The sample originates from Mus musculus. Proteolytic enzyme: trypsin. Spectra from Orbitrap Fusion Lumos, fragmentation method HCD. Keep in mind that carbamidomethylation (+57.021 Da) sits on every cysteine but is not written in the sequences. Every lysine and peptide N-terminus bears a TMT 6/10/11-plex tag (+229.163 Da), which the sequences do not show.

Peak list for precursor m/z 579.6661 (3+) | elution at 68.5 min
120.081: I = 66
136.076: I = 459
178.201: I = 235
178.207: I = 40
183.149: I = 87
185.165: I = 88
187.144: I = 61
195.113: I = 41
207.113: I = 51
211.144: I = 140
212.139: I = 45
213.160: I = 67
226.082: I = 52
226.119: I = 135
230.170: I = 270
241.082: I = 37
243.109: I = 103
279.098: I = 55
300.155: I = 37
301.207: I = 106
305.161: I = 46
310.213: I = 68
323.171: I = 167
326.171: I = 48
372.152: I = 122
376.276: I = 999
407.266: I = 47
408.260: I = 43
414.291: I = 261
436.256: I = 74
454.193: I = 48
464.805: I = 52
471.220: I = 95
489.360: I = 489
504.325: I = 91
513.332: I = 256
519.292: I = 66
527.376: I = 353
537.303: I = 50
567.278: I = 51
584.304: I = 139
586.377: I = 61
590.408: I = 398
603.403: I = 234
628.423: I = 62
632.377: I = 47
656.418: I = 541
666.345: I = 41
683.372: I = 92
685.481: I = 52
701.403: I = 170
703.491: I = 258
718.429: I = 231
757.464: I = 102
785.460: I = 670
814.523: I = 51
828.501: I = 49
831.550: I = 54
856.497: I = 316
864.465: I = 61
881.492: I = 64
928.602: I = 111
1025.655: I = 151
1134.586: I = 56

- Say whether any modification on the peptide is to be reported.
  The answer is no.

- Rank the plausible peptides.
  ALLEEAYDNLK
Probability: 0.99
Competing matches: none found

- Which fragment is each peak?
  Imm-Y 136.08, cleaved tag 230.17, internal YD 279.10, b1 301.21, y1 376.28, b2 414.29, y2 489.36, b3 527.38, y3-NH3 586.38, y3 603.40, a4 628.42, b4 656.42, y4-NH3 701.40, y4 718.43, a5 757.46, b5 785.46, a6 828.50, b6 856.50, y5-NH3 864.47, y5 881.49, b8 1134.59

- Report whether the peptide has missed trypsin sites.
  Missed cleavages: none.

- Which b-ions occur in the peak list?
  b1, b2, b3, b4, b5, b6 and b8.

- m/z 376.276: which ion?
  Ion: y1. m/z: 376.276. Corresponds to the last residue (K), charge 1+.